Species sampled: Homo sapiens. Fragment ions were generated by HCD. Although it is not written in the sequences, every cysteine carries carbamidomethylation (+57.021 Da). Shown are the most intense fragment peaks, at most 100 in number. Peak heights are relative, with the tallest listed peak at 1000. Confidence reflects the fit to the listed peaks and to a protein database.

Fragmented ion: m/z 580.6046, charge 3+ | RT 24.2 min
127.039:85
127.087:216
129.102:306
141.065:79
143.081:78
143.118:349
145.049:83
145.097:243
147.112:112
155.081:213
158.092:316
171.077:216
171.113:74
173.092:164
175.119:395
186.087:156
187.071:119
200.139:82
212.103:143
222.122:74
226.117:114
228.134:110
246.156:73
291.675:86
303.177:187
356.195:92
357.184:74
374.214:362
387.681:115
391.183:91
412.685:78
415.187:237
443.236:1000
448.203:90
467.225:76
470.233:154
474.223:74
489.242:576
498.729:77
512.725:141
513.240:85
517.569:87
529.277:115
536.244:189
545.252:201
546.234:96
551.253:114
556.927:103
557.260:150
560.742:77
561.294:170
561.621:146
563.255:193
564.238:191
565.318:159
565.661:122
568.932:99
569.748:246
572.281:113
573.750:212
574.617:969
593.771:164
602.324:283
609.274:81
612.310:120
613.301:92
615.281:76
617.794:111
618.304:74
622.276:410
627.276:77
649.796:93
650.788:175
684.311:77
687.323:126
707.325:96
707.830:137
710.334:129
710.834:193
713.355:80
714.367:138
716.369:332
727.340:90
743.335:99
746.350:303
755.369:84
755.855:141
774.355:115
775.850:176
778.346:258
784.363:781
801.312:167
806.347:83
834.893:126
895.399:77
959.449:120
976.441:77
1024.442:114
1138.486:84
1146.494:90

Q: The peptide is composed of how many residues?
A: It has 16 residues.

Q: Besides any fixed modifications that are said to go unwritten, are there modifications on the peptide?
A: No, none.

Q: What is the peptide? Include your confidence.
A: ATGHREEGGENLDQAR (very high)

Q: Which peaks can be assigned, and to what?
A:
784.36: y14^2
489.24: y4
175.12: y1
374.21: y3
716.37: y6
158.09: y1-NH3
602.32: y5
569.75: b11^2
145.10: a2
155.08: b2-H2O
775.85: y14-NH3^2
173.09: b2
557.26: y15^3 M+1
212.10: b3-H2O
512.73: b10^2
755.86: y13^2
687.32: y12^2
834.89: y15^2
959.45: y9
1024.44: b10
556.93: y15^3
391.18: b7^2
448.20: b9^2
1138.49: b11
609.27: y11^2
560.74: b11-H2O^2
895.40: b9
357.18: y3-NH3
246.16: y2